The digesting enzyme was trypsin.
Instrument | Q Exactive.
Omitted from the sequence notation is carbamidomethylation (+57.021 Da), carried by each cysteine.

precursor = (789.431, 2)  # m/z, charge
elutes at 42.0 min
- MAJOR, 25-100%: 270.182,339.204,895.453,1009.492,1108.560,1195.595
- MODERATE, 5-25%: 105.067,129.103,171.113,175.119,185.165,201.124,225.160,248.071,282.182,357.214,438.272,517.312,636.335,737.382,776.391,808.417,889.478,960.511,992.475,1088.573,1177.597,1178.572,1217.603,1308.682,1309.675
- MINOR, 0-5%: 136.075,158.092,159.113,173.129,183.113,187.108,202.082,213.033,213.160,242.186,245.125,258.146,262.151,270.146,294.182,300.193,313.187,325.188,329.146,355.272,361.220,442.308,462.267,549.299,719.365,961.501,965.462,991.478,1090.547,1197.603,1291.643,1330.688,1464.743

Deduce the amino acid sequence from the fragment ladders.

From precursor m/z 789.431 and charge 2+, the neutral mass comes to 1576.847 Da.

With water plus a proton (19.018) as the starting point, the y ladder from the C-terminus reads:
y1 175.119: +156.101 = R
y2 262.151: +87.032 = S
y3 361.220: +99.069 = V
y4 462.267: +101.047 = T
y5 549.299: +87.032 = S
y6 636.335: +87.036 = S
y7 737.382: +101.047 = T
y8 808.417: +71.035 = A
y9 895.453: +87.036 = S
y10 1009.492: +114.039 = N
y11 1108.560: +99.068 = V
y12 1195.595: +87.035 = S
y13 1308.682: +113.087 = L/I
Between the last y ion and the whole peptide (MH+): 269.17 = possibly L/I + R (order not shown)

We read the b series from the N-terminus, starting from a proton (1.007):
b2 171.113: +170.106 = possibly A + V, or G + L/I (order not shown)
b3 270.182: +99.069 = V

So far the sequence reads <gap 170.106>VLSVNSATSSTVSR, with masses in place of the unread parts. I and L are not distinguished.

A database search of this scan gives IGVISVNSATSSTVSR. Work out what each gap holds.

170.106: IG, 170.106 by calculation
The peptide's calculated mass is 1576.842 Da.

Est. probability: 99%
Identified fragments:
y1+ 175.119
y2+ 262.151
y3+ 361.220
y4+ 462.267
y5+ 549.299
y6+ 636.335
y7+ 737.382
y8+ 808.417
y9+ 895.453
y10+ 1009.492
y11+ 1108.560
y12+ 1195.595
y13+ 1308.682
b2+ 171.113
b3+ 270.182
y1-NH3+ 158.092
y2-NH3+ 245.125
y7-H2O+ 719.365
y10-H2O+ 991.478
y10-NH3+ 992.475
y11-H2O+ 1090.547
y12-NH3+ 1178.572
y13-NH3+ 1291.643
a3+ 242.186
int SV-CO 159.113
int IS-CO 173.129
int IS-H2O 183.113
int VI-CO 185.165
int SV 187.108
int IS 201.124
int NS 202.082
int VI 213.160
int VIS-H2O 282.182
int VIS 300.193
int GVIS 357.214
y13+ iso1 1309.675
Apparently also in the isolation window: SCIEGAALGSDTQLR [z=2] - b2+ 248.071, y4+ 517.312, y7+ 776.391, y8+ 889.478, y9+ 960.511, y11+ 1088.573